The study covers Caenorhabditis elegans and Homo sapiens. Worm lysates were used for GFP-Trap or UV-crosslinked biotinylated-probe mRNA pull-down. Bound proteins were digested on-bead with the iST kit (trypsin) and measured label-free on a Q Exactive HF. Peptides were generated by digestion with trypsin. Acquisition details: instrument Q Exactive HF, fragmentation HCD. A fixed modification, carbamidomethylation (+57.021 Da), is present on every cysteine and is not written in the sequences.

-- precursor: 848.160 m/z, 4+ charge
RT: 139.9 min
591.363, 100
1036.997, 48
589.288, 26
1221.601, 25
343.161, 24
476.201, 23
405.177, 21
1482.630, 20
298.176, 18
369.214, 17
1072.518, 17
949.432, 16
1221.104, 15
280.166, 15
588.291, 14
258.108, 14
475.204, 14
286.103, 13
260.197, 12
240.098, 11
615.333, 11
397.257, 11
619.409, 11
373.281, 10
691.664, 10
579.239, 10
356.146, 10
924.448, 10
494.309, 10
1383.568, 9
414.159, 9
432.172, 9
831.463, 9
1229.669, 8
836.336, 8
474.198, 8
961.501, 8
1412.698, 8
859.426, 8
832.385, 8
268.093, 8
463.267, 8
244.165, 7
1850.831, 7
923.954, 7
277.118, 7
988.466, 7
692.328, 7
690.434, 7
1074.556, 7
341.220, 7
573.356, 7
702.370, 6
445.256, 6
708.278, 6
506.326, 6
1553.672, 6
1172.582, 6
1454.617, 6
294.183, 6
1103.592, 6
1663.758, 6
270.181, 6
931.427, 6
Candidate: DSTQFEQIPSIAPEESAFGHDFEHVPPHLK
Match confidence: 0.99
Theoretical neutral mass: 3388.6000 Da
Matched intensity: 63%
Backbone bonds with an ion: 18 of 29
Protein: Copine family protein 1 (cpna-1, H2KYS8)
Protein positions: 171-200
Taxon: Caenorhabditis elegans
Interpreted peaks: 260.197 (y2), 397.257 (y3), 494.309 (y4), 591.363 (y5), 690.434 (y6), 1103.592 (y9), 1412.698 (y12), 859.426 (y15^2), 923.954 (y16^2), 988.466 (y17^2), 1036.997 (y18^2), 691.664 (y18^3), 1072.518 (y19^2), 1172.582 (y21^2), 1221.104 (y22^2), 432.172 (b4), 579.239 (b5), 708.278 (b6), 836.336 (b7), 949.432 (b8), 286.103 (b3-18), 414.159 (b4-18), 931.427 (b8-18), 240.098 (int EQ-18), 258.108 (int EQ), 277.118 (int FE), 280.166 (int IPS-18), 294.183 (int VPP), 298.176 (int IPS), 356.146 (int PEE), 369.214 (int PSIA), 405.177 (int QFE), 445.256 (int PPHL), 924.448 (y16^2 isotope), 1221.601 (y22^2 isotope)